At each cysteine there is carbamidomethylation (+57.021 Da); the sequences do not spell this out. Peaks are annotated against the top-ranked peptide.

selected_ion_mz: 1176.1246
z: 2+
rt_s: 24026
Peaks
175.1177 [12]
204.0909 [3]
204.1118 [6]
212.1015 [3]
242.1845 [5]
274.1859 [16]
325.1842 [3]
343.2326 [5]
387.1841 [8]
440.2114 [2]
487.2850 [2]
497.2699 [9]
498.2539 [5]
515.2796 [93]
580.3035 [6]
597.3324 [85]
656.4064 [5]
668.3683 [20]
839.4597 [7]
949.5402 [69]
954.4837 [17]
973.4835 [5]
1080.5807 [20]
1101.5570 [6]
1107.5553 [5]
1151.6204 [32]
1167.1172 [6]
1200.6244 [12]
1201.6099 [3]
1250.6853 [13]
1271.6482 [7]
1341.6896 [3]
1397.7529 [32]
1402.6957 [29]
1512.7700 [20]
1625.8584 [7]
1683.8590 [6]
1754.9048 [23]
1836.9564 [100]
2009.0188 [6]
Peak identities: 1836.9564 = y17+ | 515.2796 = b5+ | 597.3324 = y5+ | 949.5402 = y9+ | 1151.6204 = y11+ | 1397.7529 = y13+ | 1402.6957 = b13+ | 1754.9048 = b17+ | 1512.7700 = y14+ | 1080.5807 = y10+ | 668.3683 = y6+ | 954.4837 = b9+ | 274.1859 = y2+ | 1250.6853 = y12+ | 1200.6244 = b11+ | 175.1177 = y1+ | 497.2699 = b5-H2O+ | 387.1841 = internal-LTGD | 839.4597 = b8+ | 1625.8584 = y15+ | 1271.6482 = b12+ | 580.3035 = y5-NH3+ | 1101.5570 = b10+ | 1167.1172 = precursor-H2O++ | 1683.8590 = b16+ | 2009.0188 = y19+ | 343.2326 = b3+ | 242.1845 = b2+ | 498.2539 = b5-NH3+ | 325.1842 = internal-PNL | 212.1015 = internal-PN | 487.2850 = a5+ | 440.2114 = internal-DPNL
Possible identities:
1. KLTGDPNLDFVAMPALAPPEVR	0.99
PTMs: none; Formula: C106H171N27O31S; Calculated monoisotopic mass: 2350.2355 Da; Mass error: -0.4 ppm; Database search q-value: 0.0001; Protein: GTP-binding nuclear protein (TRIADDRAFT_50649, B3S4L7); Location: 171-192; Precursor neutral mass: 2350.235 Da

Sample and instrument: Taxon: Trichoplax sp. H2. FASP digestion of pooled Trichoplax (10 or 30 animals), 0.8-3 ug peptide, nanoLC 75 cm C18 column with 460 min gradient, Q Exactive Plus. Sample conditions: material: whole animals. Digestion enzyme: trypsin. Ions fragmented via HCD.